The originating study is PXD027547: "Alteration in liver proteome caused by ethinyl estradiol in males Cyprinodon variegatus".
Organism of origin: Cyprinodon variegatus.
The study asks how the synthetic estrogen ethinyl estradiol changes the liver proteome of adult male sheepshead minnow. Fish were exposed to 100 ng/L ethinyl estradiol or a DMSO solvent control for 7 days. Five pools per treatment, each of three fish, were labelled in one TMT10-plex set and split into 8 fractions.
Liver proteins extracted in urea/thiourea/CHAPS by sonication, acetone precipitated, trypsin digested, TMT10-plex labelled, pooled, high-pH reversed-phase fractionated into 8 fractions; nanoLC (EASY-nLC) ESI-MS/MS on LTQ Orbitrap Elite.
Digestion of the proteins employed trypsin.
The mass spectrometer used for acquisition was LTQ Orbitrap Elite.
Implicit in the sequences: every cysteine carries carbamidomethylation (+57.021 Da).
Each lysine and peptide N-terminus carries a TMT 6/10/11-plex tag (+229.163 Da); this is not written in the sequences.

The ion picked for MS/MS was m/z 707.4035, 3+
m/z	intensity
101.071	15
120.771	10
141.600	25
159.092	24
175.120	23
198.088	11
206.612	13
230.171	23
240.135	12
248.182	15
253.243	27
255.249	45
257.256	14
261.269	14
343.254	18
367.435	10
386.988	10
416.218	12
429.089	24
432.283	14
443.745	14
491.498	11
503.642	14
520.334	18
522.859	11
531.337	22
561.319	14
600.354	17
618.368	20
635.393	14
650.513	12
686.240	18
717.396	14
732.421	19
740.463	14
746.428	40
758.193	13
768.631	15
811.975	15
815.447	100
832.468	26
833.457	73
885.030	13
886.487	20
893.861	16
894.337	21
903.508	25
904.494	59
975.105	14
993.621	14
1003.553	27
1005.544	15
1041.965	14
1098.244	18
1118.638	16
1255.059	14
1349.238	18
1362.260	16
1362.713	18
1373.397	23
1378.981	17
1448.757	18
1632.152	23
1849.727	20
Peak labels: 175.120 y1; 561.319 y4; 832.468 y7; 903.508 y8; 343.254 b1; 531.337 b3; 618.368 b4; 746.428 b5; 833.457 b6; 904.494 b7; 1003.553 b8; 443.745 y8-NH3++; 600.354 b4-H2O; 815.447 b6-H2O; 886.487 b7-H2O; 101.071 Imm-Q; 159.092 Imm-W; 230.171 tag ion
Suggested sequence: LSTSQSAVLTATGLIWSR (high, 99%)
Modifications: only the fixed ones; Molecular formula: C91[13C]4H159N24[15N]O29; Bonds covered: 11 of 17; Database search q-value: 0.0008; From protein: Mitochondrial pyruvate carrier (A0A3Q2E8Q8); Residues: 62-79; Precursor neutral mass: 2119.189 Da